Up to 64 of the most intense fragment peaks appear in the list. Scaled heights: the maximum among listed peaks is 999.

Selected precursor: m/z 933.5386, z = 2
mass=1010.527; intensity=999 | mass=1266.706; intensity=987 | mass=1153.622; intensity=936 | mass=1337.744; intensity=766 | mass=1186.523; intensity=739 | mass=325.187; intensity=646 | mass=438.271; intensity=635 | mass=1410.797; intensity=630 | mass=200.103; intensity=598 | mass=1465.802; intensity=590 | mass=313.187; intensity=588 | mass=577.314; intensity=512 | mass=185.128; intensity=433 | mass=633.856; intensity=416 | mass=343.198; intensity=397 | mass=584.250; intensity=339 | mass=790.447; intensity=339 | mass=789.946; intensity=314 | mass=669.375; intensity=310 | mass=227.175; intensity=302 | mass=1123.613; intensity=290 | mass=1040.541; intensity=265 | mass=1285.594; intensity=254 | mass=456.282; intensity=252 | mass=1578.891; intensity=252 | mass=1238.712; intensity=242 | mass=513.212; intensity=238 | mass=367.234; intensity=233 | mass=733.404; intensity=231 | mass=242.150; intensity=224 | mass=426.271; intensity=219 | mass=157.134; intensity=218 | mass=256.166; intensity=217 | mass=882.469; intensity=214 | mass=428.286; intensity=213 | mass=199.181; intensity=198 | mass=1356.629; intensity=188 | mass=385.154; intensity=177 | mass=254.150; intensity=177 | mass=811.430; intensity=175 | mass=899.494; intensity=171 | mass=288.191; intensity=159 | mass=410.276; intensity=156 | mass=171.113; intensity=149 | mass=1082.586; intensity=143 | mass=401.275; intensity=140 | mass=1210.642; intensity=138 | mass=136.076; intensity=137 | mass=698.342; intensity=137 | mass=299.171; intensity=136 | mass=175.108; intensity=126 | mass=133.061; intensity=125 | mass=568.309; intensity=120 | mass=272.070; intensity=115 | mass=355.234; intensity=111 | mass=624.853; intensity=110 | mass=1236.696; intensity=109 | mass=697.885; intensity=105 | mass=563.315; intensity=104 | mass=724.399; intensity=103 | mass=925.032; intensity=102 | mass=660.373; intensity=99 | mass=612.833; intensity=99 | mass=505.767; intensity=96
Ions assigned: 175.108 = y2, 288.191 = y3, 401.275 = y4, 1410.797 = y13, 185.128 = b2, 256.166 = b3, 343.198 = b4, 456.282 = b5, 1040.541 = b10, 1153.622 = b11, 577.314 = b11++, 1266.706 = b12, 633.856 = b12++, 1337.744 = b13, 669.375 = b13++, 1465.802 = b14, 733.404 = b14++, 1578.891 = b15, 789.946 = b15++, 325.187 = b4-H2O, 438.271 = b5-H2O, 568.309 = b11-H2O++, 624.853 = b12-H2O++, 660.373 = b13-H2O++, 724.399 = b14-H2O++, 157.134 = a2, 428.286 = a5, 1238.712 = a12, 925.032 = precursor-NH3++, 171.113 = internal-LG, 199.181 = internal-LI-CO, 200.103 = internal-AQ, 227.175 = internal-LI, 242.150 = internal-QL, 313.187 = internal-IAQ, 355.234 = internal-QLL, 426.271 = internal-LIAQ, 790.447 = b15++ 13C
Candidates, best first:
* ALASIPSRDELIAQLLGV | 50%
* ALASIPSRDELLAQLLGV | 50%
Leucine and isoleucine cannot be told apart here.

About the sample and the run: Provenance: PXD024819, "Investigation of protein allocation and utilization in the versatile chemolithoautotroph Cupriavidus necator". The sample was taken from Cupriavidus necator H16. Sample conditions: strain: H16 (DSM 428); genome: GCA_000009285.2; material: whole cells; setting: chemostat steady state; medium: minimal medium, ammonium limitation (fructose carbon source); dilution rate: 0.25 per hour. The sample was digested using trypsin. MS2 spectra: HCD, acquired on Q Exactive HF.